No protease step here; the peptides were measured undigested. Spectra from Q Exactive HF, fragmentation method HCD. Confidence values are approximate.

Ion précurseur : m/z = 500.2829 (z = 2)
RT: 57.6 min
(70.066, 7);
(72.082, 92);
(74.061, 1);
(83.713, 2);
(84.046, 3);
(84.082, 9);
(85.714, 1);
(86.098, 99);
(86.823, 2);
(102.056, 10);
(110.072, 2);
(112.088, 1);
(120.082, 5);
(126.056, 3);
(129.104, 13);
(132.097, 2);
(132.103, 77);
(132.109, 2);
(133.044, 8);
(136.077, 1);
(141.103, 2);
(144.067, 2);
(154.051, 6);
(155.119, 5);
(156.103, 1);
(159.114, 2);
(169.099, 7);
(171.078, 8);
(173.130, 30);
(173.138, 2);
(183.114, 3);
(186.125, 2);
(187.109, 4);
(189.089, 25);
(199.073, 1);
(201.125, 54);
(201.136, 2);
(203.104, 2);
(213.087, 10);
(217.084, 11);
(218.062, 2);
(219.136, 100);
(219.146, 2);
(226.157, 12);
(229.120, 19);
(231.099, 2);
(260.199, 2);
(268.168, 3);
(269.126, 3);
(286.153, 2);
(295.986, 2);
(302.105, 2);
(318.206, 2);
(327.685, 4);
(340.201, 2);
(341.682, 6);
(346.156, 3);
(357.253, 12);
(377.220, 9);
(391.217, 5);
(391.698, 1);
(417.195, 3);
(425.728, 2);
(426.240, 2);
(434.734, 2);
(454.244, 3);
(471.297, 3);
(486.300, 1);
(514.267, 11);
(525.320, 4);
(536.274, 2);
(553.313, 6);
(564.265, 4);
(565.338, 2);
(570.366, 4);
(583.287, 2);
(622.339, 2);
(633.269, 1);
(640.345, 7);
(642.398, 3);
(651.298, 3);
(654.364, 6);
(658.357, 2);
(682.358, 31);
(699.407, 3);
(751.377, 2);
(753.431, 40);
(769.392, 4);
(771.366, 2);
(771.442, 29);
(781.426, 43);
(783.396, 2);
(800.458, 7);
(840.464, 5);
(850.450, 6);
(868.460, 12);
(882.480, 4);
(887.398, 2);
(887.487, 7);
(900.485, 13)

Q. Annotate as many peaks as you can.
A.
70.066 → immonium P
72.082 → immonium V
84.046 → immonium E-18
86.098 → immonium L/I
102.056 → immonium E
112.088 → immonium R-17
132.103 → y_1
141.103 → internal PA-28
159.114 → internal VS-28
169.099 → internal PA
187.109 → internal VS
201.125 → a_2
219.136 → y_2
229.120 → b_2
268.168 → internal PAV
286.153 → internal ER
318.206 → y_3
341.682 → b_6(2+)
377.220 → y_7-18(2+)
391.217 → b_7(2+)
425.728 → b_8-18(2+)
434.734 → b_8(2+)
454.244 → internal ERPA
486.300 → y_5
514.267 → b_4
642.398 → y_6
654.364 → a_6
682.358 → b_6
753.431 → y_7-18
771.442 → y_7
781.426 → b_7
840.464 → a_8
850.450 → b_8-18
868.460 → b_8
882.480 → y_8-18
900.485 → y_8

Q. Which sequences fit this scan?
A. {"VEERPAVSL": 0.99}

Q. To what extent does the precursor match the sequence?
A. The calculated value is m/z 500.2771, and the resulting error is +11.6 ppm.

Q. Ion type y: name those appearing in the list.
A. y1, y2, y3, y5, y6, y7 and y8.